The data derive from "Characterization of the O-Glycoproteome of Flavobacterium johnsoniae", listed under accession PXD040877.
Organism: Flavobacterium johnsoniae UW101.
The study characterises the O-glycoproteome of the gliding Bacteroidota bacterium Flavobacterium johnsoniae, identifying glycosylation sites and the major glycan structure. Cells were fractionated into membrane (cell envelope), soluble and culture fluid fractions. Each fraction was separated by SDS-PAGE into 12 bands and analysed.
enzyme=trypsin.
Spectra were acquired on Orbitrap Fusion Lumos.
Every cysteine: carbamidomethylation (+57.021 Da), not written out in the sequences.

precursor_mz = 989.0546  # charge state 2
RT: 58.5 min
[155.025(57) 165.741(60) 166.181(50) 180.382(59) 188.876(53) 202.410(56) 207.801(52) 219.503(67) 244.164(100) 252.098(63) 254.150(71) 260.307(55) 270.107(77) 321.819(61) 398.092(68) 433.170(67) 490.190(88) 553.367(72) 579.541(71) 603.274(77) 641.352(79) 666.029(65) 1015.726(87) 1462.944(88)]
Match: (+26.02)-ENYGIFLSIVVYPVIPK
Assignment confidence: about even, 40%
Ion assignments:
y2	244.164
b4	490.190
b5	603.274
b2	270.107
y5	553.367
b3	433.170
b2-H2O	252.098